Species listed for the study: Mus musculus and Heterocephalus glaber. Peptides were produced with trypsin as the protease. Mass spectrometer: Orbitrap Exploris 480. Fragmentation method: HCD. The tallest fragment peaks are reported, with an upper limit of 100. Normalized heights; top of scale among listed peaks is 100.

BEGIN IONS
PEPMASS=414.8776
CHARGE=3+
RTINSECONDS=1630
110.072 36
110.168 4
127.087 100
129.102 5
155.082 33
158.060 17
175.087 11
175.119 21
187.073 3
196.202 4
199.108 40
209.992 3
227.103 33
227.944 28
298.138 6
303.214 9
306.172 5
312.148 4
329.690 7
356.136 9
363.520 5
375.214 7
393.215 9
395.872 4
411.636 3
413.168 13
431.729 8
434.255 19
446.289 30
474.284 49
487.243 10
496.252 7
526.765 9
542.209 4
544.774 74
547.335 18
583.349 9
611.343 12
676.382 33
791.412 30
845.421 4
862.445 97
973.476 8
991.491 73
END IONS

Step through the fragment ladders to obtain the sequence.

Precursor m/z 414.8776, charge 3+, neutral mass 1241.611 Da.

y series, read from the C-terminus, starting from water plus a proton (19.018):
y1 175.119: +156.101 = R
y2 303.214: +128.095 = K
y3 434.255: +131.041 = M
y4 547.335: +113.080 = L/I
y5 676.382: +129.047 = E
y6 791.412: +115.030 = D
y7 862.445: +71.033 = A
y8 991.491: +129.046 = E
Last y ion to MH+: 251.13 = an unresolved gap

The steps fix <gap 251.13>EADELMKR, where a mass stands for residues that they leave open. L is written for L/I.

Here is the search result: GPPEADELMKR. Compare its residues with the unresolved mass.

251.13 Da is GPP, whose residues add up to 251.127.
Whole peptide: calculated 1241.607 Da, measured 1241.611.

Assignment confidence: near certain
What each peak is: 175.119 = y1 +R, 303.214 = y2 +K, 434.255 = y3 +M, 547.335 = y4 +L, 676.382 = y5 +E, 791.412 = y6 +D, 862.445 = y7 +A, 431.729 = y7²⁺, 991.491 = y8 +E, 496.252 = y8²⁺, 544.774 = y9²⁺ +P, 363.520 = y9³⁺, 395.872 = y10³⁺ +P, 155.082 = b2 +GP, 329.690 = y5-H2O²⁺, 845.421 = y7-NH3, 973.476 = y8-H2O, 487.243 = y8-H2O²⁺, 127.087 = a2, 187.073 = AD internal, 199.108 = PE-CO internal, 227.103 = PE internal, 298.138 = PEA internal, 413.168 = PEAD internal, 542.209 = PEADE internal